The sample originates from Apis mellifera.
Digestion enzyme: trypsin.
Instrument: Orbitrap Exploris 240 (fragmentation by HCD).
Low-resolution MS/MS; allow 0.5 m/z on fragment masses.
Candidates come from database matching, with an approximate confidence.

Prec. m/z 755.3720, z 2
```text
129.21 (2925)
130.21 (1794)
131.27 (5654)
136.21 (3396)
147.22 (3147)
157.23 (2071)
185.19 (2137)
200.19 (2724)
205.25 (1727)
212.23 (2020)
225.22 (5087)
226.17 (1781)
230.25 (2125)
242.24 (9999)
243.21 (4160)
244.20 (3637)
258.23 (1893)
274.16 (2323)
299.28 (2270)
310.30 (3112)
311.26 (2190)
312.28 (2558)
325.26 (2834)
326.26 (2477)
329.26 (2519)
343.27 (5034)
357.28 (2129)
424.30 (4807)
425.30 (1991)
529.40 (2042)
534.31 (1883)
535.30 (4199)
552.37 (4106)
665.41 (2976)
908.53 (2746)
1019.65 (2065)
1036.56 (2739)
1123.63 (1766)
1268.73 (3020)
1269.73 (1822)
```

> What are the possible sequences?
IQTMQNEIQNYK
Est. probability: 99%

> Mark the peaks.
y1 147.22, y2 310.30, y3 424.30, y4 552.37, y5 665.41, y7 908.53, y8 1036.56, y10 1268.73, b2 242.24, b3 343.27, y1-H2O 129.21, y4-H2O 534.31, y4-NH3 535.30, y8-NH3 1019.65, b2-NH3 225.22, b3-H2O 325.26, imm. Y 136.21, y10 isotope 1269.73